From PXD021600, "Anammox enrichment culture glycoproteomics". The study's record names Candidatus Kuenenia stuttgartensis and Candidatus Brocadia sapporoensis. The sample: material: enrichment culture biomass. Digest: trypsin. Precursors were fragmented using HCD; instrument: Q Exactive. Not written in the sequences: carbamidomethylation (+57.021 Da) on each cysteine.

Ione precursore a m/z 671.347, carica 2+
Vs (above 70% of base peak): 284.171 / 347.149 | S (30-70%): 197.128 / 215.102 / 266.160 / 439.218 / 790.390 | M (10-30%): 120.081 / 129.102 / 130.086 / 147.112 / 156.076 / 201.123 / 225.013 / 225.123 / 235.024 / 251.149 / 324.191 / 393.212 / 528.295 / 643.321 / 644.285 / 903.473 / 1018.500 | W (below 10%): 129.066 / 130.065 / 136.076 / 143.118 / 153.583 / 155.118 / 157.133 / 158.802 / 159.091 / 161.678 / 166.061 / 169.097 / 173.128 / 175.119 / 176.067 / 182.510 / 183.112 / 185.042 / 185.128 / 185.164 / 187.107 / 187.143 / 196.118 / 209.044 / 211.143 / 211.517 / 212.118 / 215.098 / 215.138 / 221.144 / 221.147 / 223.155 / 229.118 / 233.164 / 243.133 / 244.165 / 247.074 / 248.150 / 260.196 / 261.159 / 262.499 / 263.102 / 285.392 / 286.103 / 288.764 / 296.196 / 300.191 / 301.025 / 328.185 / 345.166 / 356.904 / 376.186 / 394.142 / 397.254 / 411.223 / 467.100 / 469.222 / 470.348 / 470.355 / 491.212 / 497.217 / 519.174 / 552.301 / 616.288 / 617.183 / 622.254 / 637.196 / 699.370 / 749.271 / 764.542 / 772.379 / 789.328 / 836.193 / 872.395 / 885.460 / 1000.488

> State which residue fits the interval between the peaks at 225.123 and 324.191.
That is a gap of 99.068, so it matches valine (V) (residue mass 99.068).

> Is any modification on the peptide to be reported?
Yes: cyclisation to pyroglutamate on the N-terminus.

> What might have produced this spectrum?
[Gln->pyro-Glu]-QIVDLFDMIHK
Match confidence: firm, 99%

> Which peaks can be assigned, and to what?
120.081: immonium F; 129.102: y1-H2O; 130.086: y1-NH3; 147.112: y1; 197.128: a2; 225.123: b2; 266.160: y2-H2O; 284.171: y2; 296.196: a3; 324.191: b3; 328.185: int IVD; 376.186: int DLF; 394.142: int FDM; 397.254: y3; 411.223: a4; 439.218: b4; 491.212: int DLFD; 497.217: int DMIH; 528.295: y4; 552.301: b5; 643.321: y5; 699.370: b6; 772.379: y6-H2O; 790.390: y6; 885.460: y7-H2O; 903.473: y7; 1000.488: y8-H2O; 1018.500: y8